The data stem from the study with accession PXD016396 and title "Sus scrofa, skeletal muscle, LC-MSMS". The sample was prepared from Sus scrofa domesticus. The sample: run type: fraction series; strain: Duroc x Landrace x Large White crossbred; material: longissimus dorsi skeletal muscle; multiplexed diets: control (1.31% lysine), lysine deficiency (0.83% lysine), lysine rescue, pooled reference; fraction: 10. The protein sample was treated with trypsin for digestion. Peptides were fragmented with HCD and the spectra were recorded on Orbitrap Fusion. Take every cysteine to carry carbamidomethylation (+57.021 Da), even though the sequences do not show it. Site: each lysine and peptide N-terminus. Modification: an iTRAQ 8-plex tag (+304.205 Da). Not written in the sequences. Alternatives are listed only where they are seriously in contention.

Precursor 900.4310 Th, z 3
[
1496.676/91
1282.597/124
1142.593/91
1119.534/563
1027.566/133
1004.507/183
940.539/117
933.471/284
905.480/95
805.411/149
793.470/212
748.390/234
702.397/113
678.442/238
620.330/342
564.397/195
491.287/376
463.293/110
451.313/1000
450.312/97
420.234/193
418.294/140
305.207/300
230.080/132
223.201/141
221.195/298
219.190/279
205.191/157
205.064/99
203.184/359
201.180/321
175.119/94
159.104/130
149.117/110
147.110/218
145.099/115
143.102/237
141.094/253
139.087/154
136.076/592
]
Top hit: WEQGQADYM[Oxidation]GADSFDNIK (prob. 99%)
PTMs: oxidation on M9; Molecular formula: C104[13C]14H175N29[15N]2O39S; Calculated monoisotopic mass: 2698.2795 Da; Precursor error: -3.1 ppm; Share of listed intensity explained: 57%; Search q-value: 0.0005; Stretches of unproven order: M9-A11
Peak identities:
[
1496.676/91 = ?
1282.597/124 = b8
1142.593/91 = y7
1119.534/563 = b7
1027.566/133 = y6
1004.507/183 = b6
940.539/117 = y5
933.471/284 = b5
905.480/95 = a5
805.411/149 = b4
793.470/212 = y4
748.390/234 = b3
702.397/113 = ?
678.442/238 = y3
620.330/342 = b2
564.397/195 = y2
491.287/376 = b1
463.293/110 = a1
451.313/1000 = y1
450.312/97 = ?
420.234/193 = ?
418.294/140 = ?
305.207/300 = ?
230.080/132 = ?
223.201/141 = ?
221.195/298 = ?
219.190/279 = ?
205.191/157 = ?
205.064/99 = M[Oxidation]G internal
203.184/359 = ?
201.180/321 = ?
175.119/94 = ?
159.104/130 = ?
149.117/110 = ?
147.110/218 = ?
145.099/115 = ?
143.102/237 = ?
141.094/253 = ?
139.087/154 = ?
136.076/592 = immonium Y
]